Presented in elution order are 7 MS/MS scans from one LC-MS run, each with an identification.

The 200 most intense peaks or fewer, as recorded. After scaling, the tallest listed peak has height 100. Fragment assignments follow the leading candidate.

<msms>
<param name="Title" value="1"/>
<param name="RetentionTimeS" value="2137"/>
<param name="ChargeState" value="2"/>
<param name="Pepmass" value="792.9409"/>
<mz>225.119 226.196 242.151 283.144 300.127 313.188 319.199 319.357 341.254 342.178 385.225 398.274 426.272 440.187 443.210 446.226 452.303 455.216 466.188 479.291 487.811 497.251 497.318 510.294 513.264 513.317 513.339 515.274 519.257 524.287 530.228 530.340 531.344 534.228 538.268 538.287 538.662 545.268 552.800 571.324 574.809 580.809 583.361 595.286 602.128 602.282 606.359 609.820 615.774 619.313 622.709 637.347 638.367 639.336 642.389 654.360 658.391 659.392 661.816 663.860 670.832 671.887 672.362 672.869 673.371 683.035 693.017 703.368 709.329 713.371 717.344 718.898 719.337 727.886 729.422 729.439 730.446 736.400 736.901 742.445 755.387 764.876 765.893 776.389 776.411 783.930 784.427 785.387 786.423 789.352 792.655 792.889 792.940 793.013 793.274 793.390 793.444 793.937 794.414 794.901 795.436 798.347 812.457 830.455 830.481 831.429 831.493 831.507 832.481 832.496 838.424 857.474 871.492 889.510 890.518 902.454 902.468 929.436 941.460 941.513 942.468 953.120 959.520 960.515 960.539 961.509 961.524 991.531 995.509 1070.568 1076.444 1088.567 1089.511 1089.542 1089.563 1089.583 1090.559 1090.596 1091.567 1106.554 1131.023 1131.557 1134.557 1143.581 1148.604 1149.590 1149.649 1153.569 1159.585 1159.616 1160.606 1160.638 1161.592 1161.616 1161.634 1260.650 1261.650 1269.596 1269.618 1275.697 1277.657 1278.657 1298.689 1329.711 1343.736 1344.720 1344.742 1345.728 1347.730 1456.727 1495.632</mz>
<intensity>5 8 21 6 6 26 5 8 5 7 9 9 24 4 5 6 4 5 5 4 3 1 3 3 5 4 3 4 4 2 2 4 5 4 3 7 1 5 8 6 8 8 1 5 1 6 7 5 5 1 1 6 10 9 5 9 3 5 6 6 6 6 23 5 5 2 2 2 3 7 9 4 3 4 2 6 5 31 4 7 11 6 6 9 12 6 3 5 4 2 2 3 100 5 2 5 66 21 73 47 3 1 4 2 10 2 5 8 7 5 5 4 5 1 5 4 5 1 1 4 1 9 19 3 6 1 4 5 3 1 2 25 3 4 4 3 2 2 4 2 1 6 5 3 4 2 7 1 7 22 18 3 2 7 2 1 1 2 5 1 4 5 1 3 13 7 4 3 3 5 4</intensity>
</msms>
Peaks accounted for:
precursor²⁺: 792.94
y13²⁺: 736.40
b3: 313.19
y9: 1088.57
b4: 426.27
y12²⁺: 672.36
y10: 1159.62
b2: 242.15
y8: 959.52
y12: 1343.74
b7: 755.39
y7: 830.48
a4: 398.27
precursor-H2O²⁺: 783.93
y12-NH3²⁺: 663.86
y6: 729.44
y12²⁺+i: 672.87
y6+i: 730.45
y12²⁺+2i: 673.37
b8-H2O: 838.42
b2-NH3: 225.12
b5-H2O: 479.29
y4: 530.34
y13²⁺+i: 736.90
y12+i: 1344.74
y13-NH3²⁺: 727.89
y8-H2O: 941.51
y4-NH3: 513.32
y9+i: 1089.56
b5: 497.32
y5: 658.39
y8+i: 960.52
precursor-H2O²⁺+i: 784.43
y9+2i: 1090.56
y9-H2O: 1070.57
Top hit: IQALAEETAQNLKR, 99%
Theoretical neutral mass: 1583.8631 Da
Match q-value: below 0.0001
From protein: Exocyst complex component 8 (EXOC8, Q8IYI6)

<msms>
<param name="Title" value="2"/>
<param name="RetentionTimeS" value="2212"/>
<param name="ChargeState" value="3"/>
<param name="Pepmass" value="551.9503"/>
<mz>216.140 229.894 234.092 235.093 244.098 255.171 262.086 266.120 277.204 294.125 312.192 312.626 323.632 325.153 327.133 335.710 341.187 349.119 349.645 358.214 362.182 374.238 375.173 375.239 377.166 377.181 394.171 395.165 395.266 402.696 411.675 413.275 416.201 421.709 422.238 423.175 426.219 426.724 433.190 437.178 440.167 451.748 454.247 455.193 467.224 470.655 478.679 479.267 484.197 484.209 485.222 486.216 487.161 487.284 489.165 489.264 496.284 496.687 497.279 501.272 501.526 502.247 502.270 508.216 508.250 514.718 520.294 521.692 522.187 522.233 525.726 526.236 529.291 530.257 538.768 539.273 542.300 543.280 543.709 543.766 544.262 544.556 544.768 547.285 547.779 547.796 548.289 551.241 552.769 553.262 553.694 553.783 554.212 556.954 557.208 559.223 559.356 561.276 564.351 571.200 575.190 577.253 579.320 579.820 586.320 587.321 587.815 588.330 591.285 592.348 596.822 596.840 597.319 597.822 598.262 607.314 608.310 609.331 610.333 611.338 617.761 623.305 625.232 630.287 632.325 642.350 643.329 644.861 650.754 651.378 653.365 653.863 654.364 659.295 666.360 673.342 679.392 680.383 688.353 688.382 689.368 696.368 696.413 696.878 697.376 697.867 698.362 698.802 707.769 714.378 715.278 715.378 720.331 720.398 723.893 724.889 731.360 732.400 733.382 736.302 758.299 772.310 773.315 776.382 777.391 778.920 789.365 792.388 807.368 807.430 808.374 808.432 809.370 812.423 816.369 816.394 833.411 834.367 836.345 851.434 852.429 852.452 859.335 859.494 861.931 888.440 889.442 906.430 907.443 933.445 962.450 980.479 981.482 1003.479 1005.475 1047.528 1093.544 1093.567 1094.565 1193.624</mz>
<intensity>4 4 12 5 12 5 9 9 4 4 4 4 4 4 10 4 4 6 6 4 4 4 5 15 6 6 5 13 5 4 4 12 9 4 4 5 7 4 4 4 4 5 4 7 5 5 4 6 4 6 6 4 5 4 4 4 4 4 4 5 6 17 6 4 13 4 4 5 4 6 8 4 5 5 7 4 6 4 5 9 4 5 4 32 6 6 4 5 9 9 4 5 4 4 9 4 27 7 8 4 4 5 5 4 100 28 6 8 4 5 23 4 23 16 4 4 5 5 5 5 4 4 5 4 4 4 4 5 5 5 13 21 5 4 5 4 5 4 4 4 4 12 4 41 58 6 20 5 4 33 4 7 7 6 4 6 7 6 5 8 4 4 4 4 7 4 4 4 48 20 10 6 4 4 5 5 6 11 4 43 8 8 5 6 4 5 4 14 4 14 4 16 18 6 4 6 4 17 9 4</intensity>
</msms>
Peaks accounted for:
y5: 586.32
y12²⁺+i: 697.38
y7: 851.43
y12²⁺: 696.88
y6: 714.38
y9²⁺: 547.29
y5+i: 587.32
y10²⁺: 596.82
y10²⁺+i: 597.32
y11²⁺+i: 653.86
y8+i: 981.48
y9: 1093.57
y10²⁺+2i: 597.82
y8: 980.48
int EHQ: 395.17
y11²⁺: 653.37
int LEHQ: 508.25
a2: 234.09
y6-H2O: 696.37
int SLVL: 413.28
b2: 262.09
y9+i: 1094.57
y5+2i: 588.33
y7²⁺: 426.22
b5: 561.28
y9-NH3²⁺: 538.77
y6+i: 715.38
y10-H2O²⁺: 587.82
b3: 349.12
a2+i: 235.09
y11²⁺+2i: 654.36
int C[Propionamide]SL: 375.17
y4: 489.26
y9-NH3²⁺+i: 539.27
y12-NH3²⁺: 688.35
y7²⁺+i: 426.72
y3: 374.24
Top hit: SC[Propionamide]SLVLEHQPDNIK, 99%
Theoretical neutral mass: 1652.8192 Da
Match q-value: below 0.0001
From protein: Peptidyl-prolyl cis-trans isomerase FKBP8 (FKBP8, Q14318)

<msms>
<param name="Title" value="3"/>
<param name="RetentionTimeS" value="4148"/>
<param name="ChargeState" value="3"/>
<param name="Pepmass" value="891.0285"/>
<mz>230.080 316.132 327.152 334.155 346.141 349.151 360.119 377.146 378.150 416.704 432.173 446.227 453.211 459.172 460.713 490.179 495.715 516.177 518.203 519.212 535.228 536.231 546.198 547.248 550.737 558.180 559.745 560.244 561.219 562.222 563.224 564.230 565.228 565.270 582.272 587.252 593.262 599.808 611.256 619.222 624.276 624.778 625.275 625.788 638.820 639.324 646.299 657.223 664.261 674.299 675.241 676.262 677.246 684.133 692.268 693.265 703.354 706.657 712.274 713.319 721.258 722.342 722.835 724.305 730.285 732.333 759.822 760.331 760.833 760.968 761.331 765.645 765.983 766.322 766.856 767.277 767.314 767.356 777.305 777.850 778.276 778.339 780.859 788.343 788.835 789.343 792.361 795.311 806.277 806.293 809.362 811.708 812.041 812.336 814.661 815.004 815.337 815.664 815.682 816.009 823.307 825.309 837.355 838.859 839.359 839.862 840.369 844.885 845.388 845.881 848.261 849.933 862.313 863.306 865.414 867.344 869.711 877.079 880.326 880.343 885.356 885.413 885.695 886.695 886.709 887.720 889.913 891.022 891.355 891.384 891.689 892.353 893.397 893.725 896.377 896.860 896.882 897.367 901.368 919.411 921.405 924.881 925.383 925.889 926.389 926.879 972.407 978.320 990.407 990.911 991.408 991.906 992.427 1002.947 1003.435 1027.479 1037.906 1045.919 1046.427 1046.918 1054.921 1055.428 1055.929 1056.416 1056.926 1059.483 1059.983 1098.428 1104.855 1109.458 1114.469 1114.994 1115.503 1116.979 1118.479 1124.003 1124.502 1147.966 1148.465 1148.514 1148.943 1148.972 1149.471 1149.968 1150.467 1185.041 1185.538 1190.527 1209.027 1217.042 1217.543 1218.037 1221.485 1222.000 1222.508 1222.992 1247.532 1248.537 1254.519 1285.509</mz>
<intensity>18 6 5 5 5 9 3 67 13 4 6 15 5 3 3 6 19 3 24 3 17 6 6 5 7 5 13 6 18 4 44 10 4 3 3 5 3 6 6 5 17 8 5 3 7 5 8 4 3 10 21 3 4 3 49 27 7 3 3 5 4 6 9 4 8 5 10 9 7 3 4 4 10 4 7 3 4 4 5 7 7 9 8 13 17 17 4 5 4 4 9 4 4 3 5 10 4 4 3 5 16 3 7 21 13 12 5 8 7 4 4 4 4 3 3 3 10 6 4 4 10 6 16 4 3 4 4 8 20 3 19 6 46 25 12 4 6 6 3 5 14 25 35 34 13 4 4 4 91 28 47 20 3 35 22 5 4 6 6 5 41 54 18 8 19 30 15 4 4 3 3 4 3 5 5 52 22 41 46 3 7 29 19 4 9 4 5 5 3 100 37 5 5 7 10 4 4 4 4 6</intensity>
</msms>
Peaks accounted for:
y17²⁺: 990.41
b3: 377.15
y18²⁺+i: 1055.43
b5: 692.27
y17²⁺+2i: 991.41
y19²⁺+i: 1148.47
b4: 563.22
y18²⁺: 1054.92
y19²⁺: 1147.97
y16²⁺+i: 925.38
y16²⁺+2i: 925.89
y19²⁺+2i: 1148.97
y17²⁺+i: 990.91
b5+i: 693.27
y16²⁺: 924.88
b5-NH3: 675.24
y14²⁺: 838.86
precursor³⁺+i: 891.36
y17²⁺+3i: 991.91
precursor³⁺+2i: 891.69
y19²⁺+3i: 1149.47
b2: 230.08
y18²⁺+2i: 1055.93
y10²⁺: 624.28
a4: 535.23
b6: 823.31
precursor-NH3³⁺+i: 885.70
y13²⁺: 788.34
y16²⁺+3i: 926.39
y14²⁺+i: 839.36
b3+i: 378.15
y14²⁺+2i: 839.86
y15²⁺: 896.38
y12²⁺: 759.82
y19³⁺+i: 765.98
b4+i: 564.23
precursor-NH3³⁺: 885.36
a3: 349.15
precursor³⁺: 891.02
y10²⁺+i: 624.78
y5: 703.35
y15²⁺+i: 896.88
y18-H2O²⁺: 1045.92
a4+i: 536.23
b4-NH3: 546.20
y18-H2O²⁺+i: 1046.43
a6: 795.31
y9-NH3²⁺: 587.25
y9: 1190.53
y10²⁺+2i: 625.28
int FW: 334.16
y20²⁺: 1221.49
y3: 453.21
y8²⁺: 547.25
y7: 919.41
y14²⁺+3i: 840.37
y19³⁺: 765.65
b8-NH3: 978.32
b7: 880.33
y10+i: 1248.54
b6-NH3: 806.28
y10: 1247.53
y19³⁺+2i: 766.32
b7-H2O: 862.31
y6²⁺: 416.70
b7-NH3: 863.31
b3-NH3: 360.12
Top hit: DNFWEMGDTGPC[Propionamide]GPC[Propionamide]SEIHYDR, 99%
Theoretical neutral mass: 2670.0574 Da
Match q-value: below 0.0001
From protein: Alanine--tRNA ligase, cytoplasmic (AARS1, P49588)

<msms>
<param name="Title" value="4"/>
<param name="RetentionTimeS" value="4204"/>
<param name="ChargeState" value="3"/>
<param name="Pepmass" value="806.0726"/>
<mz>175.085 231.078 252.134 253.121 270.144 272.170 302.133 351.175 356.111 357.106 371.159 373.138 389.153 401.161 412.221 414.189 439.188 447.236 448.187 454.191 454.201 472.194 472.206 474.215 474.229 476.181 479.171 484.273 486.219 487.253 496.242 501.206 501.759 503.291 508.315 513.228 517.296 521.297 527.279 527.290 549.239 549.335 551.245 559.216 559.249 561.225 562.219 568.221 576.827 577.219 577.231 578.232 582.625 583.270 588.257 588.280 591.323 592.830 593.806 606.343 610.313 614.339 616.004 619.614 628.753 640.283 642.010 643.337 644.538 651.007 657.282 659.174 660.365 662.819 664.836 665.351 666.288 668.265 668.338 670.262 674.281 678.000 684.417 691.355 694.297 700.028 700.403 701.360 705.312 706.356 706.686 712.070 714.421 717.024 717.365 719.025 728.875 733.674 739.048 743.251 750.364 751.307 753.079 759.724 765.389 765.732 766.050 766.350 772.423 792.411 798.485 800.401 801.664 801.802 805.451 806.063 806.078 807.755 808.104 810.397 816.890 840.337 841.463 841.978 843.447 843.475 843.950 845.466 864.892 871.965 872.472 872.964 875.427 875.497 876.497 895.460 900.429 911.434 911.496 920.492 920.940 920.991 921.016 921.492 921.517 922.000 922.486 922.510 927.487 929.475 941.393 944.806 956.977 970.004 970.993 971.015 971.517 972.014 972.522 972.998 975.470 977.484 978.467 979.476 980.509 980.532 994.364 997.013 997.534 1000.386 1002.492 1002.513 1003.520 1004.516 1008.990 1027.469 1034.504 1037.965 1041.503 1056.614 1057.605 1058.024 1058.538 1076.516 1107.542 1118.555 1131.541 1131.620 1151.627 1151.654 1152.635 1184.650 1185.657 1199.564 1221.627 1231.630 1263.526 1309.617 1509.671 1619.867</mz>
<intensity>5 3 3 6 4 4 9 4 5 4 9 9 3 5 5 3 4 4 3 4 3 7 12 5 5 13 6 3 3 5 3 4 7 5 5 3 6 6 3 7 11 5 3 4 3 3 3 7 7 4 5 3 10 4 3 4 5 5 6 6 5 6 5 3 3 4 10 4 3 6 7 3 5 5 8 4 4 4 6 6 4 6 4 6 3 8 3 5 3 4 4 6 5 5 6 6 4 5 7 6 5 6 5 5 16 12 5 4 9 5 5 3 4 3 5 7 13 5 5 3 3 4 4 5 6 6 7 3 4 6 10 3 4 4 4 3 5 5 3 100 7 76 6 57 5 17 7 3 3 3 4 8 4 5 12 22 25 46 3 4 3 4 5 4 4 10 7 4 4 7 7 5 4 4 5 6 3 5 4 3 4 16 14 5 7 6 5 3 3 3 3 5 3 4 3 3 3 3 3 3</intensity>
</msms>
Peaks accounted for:
y18²⁺: 920.49
y18²⁺+i: 920.99
y18²⁺+2i: 921.49
y19²⁺+2i: 972.01
y19²⁺+i: 971.52
y19²⁺: 971.02
y18²⁺+3i: 922.00
y20²⁺: 1058.02
b4: 476.18
a5: 549.24
y9: 980.53
y17²⁺+i: 872.47
b3: 302.13
y7: 772.42
y16²⁺+i: 843.95
b20-H2O²⁺: 1027.47
y16²⁺: 843.45
y8: 843.48
y17²⁺: 871.97
b5: 577.23
b6: 674.28
b5-H2O: 559.22
precursor-NH3³⁺: 800.40
y18-H2O²⁺: 911.50
b5+i: 578.23
a4: 448.19
y19²⁺+3i: 972.52
Top hit: SDVC[Propionamide]TPGGTTIYGLHALEQGGLR, 90%
Theoretical neutral mass: 2415.1853 Da
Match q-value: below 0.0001
From protein: Pyrroline-5-carboxylate reductase 3 (PYCR3, Q53H96)

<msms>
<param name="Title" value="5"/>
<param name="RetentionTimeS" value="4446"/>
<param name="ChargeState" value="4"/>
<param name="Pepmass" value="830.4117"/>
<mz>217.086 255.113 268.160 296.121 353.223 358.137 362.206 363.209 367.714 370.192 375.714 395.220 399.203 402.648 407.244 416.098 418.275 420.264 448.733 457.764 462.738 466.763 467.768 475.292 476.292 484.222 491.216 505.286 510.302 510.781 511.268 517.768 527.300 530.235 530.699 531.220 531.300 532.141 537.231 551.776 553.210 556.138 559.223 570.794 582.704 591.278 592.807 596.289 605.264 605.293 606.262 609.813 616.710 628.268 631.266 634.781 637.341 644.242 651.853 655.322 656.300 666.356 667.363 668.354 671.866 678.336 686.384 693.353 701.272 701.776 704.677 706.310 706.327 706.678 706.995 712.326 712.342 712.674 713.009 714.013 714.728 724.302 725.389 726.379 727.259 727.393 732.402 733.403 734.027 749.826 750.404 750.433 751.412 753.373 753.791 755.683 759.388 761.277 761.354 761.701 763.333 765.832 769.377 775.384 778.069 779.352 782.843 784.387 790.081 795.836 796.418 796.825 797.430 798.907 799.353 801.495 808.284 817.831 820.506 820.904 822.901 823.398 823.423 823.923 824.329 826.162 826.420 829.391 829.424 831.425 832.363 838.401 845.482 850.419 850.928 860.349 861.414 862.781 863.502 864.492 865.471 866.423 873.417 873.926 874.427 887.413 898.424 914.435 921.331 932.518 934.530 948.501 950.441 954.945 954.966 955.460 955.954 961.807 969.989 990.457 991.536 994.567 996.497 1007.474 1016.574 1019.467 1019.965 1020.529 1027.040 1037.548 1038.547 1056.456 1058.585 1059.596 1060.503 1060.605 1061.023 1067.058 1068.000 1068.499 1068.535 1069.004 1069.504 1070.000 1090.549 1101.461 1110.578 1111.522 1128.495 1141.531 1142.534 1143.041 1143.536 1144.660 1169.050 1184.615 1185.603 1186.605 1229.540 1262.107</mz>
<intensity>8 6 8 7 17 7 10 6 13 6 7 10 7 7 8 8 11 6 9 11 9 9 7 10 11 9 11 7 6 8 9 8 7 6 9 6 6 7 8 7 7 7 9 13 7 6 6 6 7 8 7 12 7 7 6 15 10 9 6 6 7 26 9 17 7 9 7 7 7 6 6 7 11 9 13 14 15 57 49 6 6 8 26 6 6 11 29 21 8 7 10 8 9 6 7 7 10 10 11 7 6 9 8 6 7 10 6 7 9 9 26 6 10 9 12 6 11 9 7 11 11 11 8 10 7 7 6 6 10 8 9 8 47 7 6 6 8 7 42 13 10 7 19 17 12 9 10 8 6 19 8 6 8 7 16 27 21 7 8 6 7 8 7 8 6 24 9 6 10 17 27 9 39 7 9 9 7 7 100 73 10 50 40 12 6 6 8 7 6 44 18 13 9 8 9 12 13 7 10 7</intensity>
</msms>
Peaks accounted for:
y19²⁺: 1068.00
y19²⁺+i: 1068.50
y19²⁺+2i: 1069.00
b8-H2O: 845.48
y20²⁺: 1141.53
b8: 863.50
y19²⁺+3i: 1069.50
b7-H2O: 732.40
y17²⁺+i: 955.46
y7: 796.42
y6: 725.39
y18²⁺: 1019.47
b7-H2O+i: 733.40
y17²⁺+2i: 955.95
y16²⁺: 873.42
b9: 1037.55
y17²⁺: 954.97
y19³⁺: 712.34
b10: 1184.62
int PEYT: 491.22
y20³⁺: 761.35
y15²⁺: 822.90
y15²⁺+i: 823.40
y3: 362.21
y4: 475.29
b7: 750.40
b7+i: 751.41
y18²⁺+i: 1019.97
b17-NH3²⁺: 950.44
b7²⁺: 375.71
y8-NH3: 850.42
y10: 1111.52
precursor-NH3⁴⁺: 826.16
b15²⁺: 866.42
y9: 996.50
b22²⁺: 1262.11
b10²⁺: 592.81
precursor-NH3⁴⁺+i: 826.42
Top hit: ITHSPLTIC[Propionamide]FPEYTGANKYDEAASYIQSK, 90%
Theoretical neutral mass: 3317.5914 Da
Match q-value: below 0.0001
From protein: Guanine nucleotide-binding protein G(i) subunit alpha-2 (GNAI2, P04899)

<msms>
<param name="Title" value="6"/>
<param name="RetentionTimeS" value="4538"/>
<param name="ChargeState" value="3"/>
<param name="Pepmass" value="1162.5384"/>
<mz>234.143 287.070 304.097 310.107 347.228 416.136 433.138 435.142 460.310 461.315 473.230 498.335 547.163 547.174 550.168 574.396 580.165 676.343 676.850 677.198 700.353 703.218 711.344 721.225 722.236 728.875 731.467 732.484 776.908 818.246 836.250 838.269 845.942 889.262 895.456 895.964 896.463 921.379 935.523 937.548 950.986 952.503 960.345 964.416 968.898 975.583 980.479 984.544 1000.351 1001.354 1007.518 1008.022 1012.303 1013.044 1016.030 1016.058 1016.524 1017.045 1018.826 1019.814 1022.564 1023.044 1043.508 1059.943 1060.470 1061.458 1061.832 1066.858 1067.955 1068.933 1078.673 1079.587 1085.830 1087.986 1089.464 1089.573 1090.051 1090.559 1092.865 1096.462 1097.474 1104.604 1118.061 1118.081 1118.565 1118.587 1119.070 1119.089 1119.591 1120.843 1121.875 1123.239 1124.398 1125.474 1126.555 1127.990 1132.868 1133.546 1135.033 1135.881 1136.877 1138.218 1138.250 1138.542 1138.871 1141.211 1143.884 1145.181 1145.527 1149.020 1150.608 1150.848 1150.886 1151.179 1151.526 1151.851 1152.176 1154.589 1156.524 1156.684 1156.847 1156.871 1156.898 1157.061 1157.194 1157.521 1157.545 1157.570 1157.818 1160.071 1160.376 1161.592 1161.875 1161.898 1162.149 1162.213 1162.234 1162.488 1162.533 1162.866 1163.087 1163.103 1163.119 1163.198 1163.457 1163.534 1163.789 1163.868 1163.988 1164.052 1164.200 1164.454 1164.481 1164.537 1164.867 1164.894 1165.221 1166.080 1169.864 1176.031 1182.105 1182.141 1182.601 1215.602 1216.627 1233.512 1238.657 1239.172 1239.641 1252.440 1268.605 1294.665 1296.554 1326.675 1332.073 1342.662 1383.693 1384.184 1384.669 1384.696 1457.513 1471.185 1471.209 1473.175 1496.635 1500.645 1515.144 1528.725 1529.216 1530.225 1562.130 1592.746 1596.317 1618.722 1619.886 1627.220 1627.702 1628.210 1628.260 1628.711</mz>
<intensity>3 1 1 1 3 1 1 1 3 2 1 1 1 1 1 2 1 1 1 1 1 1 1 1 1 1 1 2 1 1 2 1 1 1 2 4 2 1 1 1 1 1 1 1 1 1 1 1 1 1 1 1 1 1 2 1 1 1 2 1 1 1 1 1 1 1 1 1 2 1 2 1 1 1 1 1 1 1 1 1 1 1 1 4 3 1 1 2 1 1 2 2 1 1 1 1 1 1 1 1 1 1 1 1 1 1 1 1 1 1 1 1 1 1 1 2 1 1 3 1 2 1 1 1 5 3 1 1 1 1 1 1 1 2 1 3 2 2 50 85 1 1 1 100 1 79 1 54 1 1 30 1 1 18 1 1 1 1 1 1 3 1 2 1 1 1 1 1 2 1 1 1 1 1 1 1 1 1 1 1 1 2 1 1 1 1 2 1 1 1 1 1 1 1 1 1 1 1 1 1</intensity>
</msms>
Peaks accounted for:
precursor³⁺+i: 1162.87
precursor³⁺: 1162.53
y23²⁺: 1118.08
y19²⁺+i: 895.96
y3: 347.23
precursor-H2O³⁺: 1156.52
y2: 234.14
y24²⁺: 1182.11
y4: 460.31
y24²⁺+i: 1182.60
y19²⁺: 895.46
b6: 836.25
y19²⁺+2i: 896.46
y21²⁺: 1016.03
y23²⁺+2i: 1119.09
b17²⁺: 1067.96
y4+i: 461.32
y23²⁺+i: 1118.59
y7: 731.47
b18²⁺: 1096.46
y25²⁺: 1238.66
b6-H2O: 818.25
y15²⁺+i: 676.85
b5: 721.23
b4: 547.17
b3: 433.14
y11: 1079.59
b2: 304.10
y21-NH3²⁺+i: 1008.02
y10: 1022.56
y15²⁺: 676.34
y21²⁺+i: 1016.52
y9: 935.52
y23²⁺+3i: 1119.59
y14: 1294.67
y22²⁺: 1089.57
b5-H2O: 703.22
y21-NH3²⁺: 1007.52
Top hit: EC[Propionamide]ENC[Propionamide]DC[Propionamide]LQGFQLTHSLGGGTGSGM[Oxidation]GTLLISK, 99%
Theoretical neutral mass: 3484.5731 Da
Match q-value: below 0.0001
From protein: Tubulin beta-3 chain (TUBB3, Q13509)

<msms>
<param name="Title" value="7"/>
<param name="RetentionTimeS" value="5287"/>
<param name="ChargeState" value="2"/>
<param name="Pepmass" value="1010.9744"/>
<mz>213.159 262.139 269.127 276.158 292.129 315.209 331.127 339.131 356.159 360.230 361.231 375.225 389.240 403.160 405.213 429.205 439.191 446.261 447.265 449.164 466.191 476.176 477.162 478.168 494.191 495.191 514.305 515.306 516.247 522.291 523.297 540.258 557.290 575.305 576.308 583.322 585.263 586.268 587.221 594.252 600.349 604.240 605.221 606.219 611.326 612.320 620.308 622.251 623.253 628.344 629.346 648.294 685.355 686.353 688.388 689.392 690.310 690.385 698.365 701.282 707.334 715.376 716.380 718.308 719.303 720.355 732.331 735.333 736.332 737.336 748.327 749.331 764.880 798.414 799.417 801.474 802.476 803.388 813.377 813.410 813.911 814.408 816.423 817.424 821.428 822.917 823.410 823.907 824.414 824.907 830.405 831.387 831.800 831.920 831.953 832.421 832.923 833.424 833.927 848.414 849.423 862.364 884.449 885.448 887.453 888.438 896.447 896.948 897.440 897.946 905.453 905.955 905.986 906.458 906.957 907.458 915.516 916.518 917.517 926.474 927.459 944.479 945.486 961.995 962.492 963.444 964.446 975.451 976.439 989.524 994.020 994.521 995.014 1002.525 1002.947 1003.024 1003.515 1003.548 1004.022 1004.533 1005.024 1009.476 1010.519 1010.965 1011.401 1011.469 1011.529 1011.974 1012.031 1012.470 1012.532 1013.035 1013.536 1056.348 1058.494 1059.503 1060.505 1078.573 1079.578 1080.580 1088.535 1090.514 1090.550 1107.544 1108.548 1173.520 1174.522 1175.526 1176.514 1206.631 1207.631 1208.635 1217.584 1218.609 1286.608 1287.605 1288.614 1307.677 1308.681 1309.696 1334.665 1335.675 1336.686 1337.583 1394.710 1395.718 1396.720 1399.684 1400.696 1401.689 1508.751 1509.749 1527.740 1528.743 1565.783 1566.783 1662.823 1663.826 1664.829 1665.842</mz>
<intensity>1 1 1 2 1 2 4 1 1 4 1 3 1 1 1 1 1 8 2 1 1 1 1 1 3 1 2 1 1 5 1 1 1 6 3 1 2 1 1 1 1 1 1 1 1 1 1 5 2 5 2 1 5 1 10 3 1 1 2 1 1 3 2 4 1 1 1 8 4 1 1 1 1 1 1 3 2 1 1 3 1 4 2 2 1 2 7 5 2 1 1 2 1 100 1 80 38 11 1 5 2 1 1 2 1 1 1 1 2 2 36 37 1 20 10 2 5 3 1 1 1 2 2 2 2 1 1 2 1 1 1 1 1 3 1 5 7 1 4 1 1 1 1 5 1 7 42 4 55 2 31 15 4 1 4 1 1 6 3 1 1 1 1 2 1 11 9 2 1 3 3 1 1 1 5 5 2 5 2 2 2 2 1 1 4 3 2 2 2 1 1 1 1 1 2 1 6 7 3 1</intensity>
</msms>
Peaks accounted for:
y9: 1173.52
y9+i: 1174.52
b6: 735.33
precursor²⁺+i: 1011.47
y5: 685.36
b5: 622.25
b7: 848.41
y10: 1286.61
y4: 522.29
precursor²⁺: 1010.97
y10+i: 1287.61
b6+i: 736.33
precursor²⁺+2i: 1011.97
b3: 331.13
b6-NH3: 718.31
y8: 1058.49
b4: 494.19
y3: 375.23
y6: 813.41
y9+2i: 1175.53
y11+i: 1400.70
b7+i: 849.42
b5+i: 623.25
b7-NH3: 831.39
y11: 1399.68
y10+2i: 1288.61
precursor²⁺+3i: 1012.47
y2: 262.14
b5-H2O: 604.24
y8+i: 1059.50
y7: 884.45
a4: 466.19
a6: 707.33
b4+i: 495.19
y4+i: 523.30
b5-NH3: 605.22
y5+i: 686.35
b8: 963.44
y12: 1527.74
y12+i: 1528.74
y11+2i: 1401.69
y8+2i: 1060.51
b5-NH3+i: 606.22
b8+i: 964.45
b6+2i: 737.34
b7-H2O: 830.41
int LIDC[Propionamide]: 516.25
b4-H2O: 476.18
int YQL: 405.21
a5: 594.25
b4-NH3: 477.16
Top hit: SNEYQLIDC[Propionamide]AQYFLDK, 99%
Theoretical neutral mass: 2019.9248 Da
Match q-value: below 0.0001
From protein: Guanine nucleotide-binding protein G(s) subunit alpha isoforms short (GNAS, P63092)
Apparently also in the isolation window: VLFPGNSTQYNILEGLEK (2+), giving b2 213.16, b3 360.23, y3 389.24, y4 446.26, b5 514.31, y5 575.31, b6 628.34, y6 688.39, b7 715.38, y7 801.47, b8 816.42, y8 915.52, b9 944.48, y9 1078.57, b10 1107.54, y10 1206.63, y11 1307.68, b12 1334.67, y12 1394.71, y13 1508.75, y14 1565.78, y15 1662.82

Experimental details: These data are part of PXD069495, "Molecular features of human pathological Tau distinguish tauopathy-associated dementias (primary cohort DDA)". The sample was taken from Homo sapiens. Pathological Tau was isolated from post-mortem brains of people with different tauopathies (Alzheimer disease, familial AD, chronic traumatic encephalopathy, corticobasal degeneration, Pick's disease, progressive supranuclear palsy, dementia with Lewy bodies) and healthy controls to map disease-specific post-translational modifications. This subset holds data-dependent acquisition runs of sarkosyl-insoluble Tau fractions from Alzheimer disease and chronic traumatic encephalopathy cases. Digestion: trypsin. The peptides were measured on timsTOF Pro.